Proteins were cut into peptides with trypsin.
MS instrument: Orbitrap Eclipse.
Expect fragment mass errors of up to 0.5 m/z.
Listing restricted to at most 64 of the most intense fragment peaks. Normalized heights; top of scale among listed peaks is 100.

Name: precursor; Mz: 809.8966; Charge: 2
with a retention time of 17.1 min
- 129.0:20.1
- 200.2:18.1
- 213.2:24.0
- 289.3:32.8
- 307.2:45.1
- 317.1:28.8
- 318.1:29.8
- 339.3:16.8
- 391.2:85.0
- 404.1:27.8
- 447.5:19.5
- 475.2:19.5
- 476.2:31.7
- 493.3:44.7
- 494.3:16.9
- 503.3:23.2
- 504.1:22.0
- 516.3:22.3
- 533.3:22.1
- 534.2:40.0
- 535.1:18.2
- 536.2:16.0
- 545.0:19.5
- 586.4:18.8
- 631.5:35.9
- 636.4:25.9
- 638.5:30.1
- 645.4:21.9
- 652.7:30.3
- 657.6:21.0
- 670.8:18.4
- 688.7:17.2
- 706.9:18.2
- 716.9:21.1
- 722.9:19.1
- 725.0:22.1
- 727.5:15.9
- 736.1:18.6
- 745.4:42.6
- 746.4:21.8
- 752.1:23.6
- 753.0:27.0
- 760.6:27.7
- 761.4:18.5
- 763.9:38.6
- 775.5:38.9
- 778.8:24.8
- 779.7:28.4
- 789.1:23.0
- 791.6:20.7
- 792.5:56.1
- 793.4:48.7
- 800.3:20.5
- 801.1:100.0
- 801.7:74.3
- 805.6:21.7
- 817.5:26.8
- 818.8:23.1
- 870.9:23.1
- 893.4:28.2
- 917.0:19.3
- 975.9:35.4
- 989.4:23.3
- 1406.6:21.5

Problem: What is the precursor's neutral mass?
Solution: 1617.779 Da [(m/z − 1.00728) × 2].

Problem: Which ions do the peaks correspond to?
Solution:
213.2	b2
503.3	y4
631.5	y6
638.5	y12++
722.9	b14++
800.3	y8-NH3
801.1	parent-H2O++
801.7	parent-NH3++
817.5	y8
1406.6	y13

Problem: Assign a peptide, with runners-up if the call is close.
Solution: LVMSENKADGAEQAR
Estimated probability: 0.99

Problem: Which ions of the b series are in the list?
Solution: b2 and b14.

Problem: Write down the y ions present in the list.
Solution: y4, y6, y8, y12 and y13.